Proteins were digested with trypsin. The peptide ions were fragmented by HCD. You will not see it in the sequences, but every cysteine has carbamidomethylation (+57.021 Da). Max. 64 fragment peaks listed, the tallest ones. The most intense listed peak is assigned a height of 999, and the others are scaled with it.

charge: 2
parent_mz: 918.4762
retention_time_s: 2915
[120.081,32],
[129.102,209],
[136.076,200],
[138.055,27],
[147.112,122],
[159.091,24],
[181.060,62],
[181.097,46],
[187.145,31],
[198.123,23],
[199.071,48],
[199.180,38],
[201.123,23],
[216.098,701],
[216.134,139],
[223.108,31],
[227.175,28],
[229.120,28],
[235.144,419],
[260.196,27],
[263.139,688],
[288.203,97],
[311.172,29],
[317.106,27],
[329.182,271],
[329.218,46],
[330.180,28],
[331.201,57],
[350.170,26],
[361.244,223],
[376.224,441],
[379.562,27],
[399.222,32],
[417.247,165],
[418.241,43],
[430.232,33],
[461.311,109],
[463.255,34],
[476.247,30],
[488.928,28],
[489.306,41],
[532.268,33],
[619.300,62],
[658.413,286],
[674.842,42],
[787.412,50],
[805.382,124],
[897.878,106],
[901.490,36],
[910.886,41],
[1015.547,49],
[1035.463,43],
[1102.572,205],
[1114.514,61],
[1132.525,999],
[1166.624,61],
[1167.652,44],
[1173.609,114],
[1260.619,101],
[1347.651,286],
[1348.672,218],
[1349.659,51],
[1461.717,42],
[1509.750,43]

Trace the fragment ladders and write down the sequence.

The precursor appears at m/z 918.4762 with charge 2+; its neutral mass is 1834.938 Da.

We read the y series from the C-terminus, starting from water plus a proton (19.018):
y2 288.203: +269.185 = perhaps L/I + R (order unknown)
y3 417.247: +129.044 = E
y4 532.268: +115.021 = D
y5 619.300: +87.032 = S
y6 805.382: +186.082 = W
y8 1035.463: +230.081 = perhaps E + T (order unknown)
y9 1132.525: +97.062 = P
y10 1260.619: +128.094 = K
y11 1347.651: +87.032 = S
From: last y ion; to: whole peptide (MH+); difference: 488.29 = an open gap

Stepping through the b ions from the N-terminus, beginning from a proton (1.007):
b2 263.139: +262.132 = perhaps V + Y (order unknown)
b3 376.224: +113.085 = L/I
b4 489.306: +113.082 = L/I

Sequence with mass gaps: <262.132>LLSKP<230.081>WSDE<269.185>. L is written for L/I.

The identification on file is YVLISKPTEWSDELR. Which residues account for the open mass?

YV accounts for the 262.132 gap (calc. 262.132).
TE accounts for the 230.081 gap (calc. 230.090).
LR accounts for the 269.185 gap (calc. 269.185).
Peptide mass: 1834.947 Da (calculated).

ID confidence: 99%
Peak labels: 288.203: y2, 417.247: y3, 532.268: y4, 619.300: y5, 805.382: y6, 1035.463: y8, 1132.525: y9, 1260.619: y10, 1347.651: y11, 787.412: y13(2+), 263.139: b2, 376.224: b3, 489.306: b4, 1114.514: y9-H2O, 235.144: a2, 461.311: a4, 198.123: internal SK-H2O, 199.180: internal LI-CO, 201.123: internal IS, 216.134: internal SK, 227.175: internal LI, 329.218: internal ISK, 136.076: imm(Y), 159.091: imm(W)